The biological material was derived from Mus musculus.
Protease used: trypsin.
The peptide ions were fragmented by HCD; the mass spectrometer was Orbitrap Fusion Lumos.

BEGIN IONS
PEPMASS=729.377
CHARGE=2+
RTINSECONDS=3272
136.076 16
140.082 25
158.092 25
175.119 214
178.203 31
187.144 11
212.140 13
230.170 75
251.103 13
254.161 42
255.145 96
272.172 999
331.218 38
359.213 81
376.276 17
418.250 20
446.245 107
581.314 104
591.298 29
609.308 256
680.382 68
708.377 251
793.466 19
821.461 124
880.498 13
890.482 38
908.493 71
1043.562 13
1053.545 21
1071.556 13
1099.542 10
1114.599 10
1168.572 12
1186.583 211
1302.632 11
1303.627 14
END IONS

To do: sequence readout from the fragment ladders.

A neutral mass of 1456.739 Da follows from the precursor at m/z 729.377 with charge 2+.

y ladder, starting at 19.018 for water plus a proton, read from the C-terminus:
y1 175.119: +156.101 = R
y2 272.172: +97.053 = P
y ion 1099.542: +827.370 = unidentified residues
Whole peptide (MH+) minus the last y ion: 358.20 = E with the terminal +229.16

b series, read from the N-terminus, beginning at a proton (1.007):
b1 359.213: +358.206 = E with the terminal +229.16
b2 446.245: +87.032 = S
b3 609.308: +163.063 = Y
b4 708.377: +99.069 = V
b5 821.461: +113.084 = L/I
b6 908.493: +87.032 = S
b7 1071.556: +163.063 = Y
b8 1186.583: +115.027 = D
MH+ minus water minus the last b ion: 253.15 = maybe P + R; order not shown

(+229.16)-ESYVLSYDPR matches; calculated mass 1456.740 Da. Caveat: nothing in these steps tells L from I.

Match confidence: 0.99
Peak annotations: 136.08 immonium Y; 158.09 y1-17; 175.12 y1; 230.17 cleaved tag; 251.10 int(SY); 254.16 y2-18; 255.15 y2-17; 272.17 y2; 331.22 a1; 359.21 b1; 418.25 a2; 446.25 b2; 581.31 a3; 591.30 b3-18; 609.31 b3; 680.38 a4; 708.38 b4; 793.47 a5; 821.46 b5; 880.50 a6; 890.48 b6-18; 908.49 b6; 1043.56 a7; 1053.55 b7-18; 1071.56 b7; 1099.54 y9; 1168.57 b8-18; 1186.58 b8